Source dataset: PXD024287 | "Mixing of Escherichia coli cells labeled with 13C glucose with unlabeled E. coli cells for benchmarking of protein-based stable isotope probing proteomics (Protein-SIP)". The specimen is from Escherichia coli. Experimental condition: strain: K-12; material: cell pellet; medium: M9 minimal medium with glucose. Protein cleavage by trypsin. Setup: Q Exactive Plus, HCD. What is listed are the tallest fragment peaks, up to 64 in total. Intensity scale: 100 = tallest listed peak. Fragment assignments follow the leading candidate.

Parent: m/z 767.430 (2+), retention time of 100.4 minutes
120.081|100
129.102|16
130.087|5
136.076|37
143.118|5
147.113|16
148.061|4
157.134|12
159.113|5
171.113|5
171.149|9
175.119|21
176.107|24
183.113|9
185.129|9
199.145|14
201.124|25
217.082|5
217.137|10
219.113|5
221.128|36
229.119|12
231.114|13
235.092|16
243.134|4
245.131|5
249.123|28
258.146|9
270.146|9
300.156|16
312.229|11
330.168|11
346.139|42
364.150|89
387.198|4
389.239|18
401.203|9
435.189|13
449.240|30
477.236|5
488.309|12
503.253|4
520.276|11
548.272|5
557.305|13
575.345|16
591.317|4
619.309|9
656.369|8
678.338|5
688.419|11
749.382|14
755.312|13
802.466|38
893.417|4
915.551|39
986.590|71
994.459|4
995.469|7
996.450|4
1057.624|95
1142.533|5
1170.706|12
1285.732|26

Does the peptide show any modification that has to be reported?
Modifications to report: none.

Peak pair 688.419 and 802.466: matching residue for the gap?
The spacing comes out at 114.047. That corresponds to asparagine (N), residue mass 114.043.

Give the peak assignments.
147.113 = y1, 389.239 = y3, 488.309 = y4, 575.345 = y5, 688.419 = y6, 802.466 = y7, 915.551 = y8, 986.590 = y9, 1057.624 = y10, 1170.706 = y11, 1285.732 = y12, 249.123 = b2, 364.150 = b3, 477.236 = b4, 548.272 = b5, 619.309 = b6, 129.102 = y1-H2O, 130.087 = y1-NH3, 258.146 = y2-H2O, 231.114 = b2-H2O, 346.139 = b3-H2O, 221.128 = a2, 449.240 = a4, 520.276 = a5, 591.317 = a6, 157.134 = internal IA-CO, 183.113 = internal LS-H2O, 185.129 = internal IA, 201.124 = internal LS, 217.082 = internal TD, 229.119 = internal DI, 243.134 = internal LE, 300.156 = internal DIA, 330.168 = internal TDI, 401.203 = internal TDIA, 120.081 = imm. F

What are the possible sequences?
FTDIAALNLSVLEK
Conf.: secure, 99%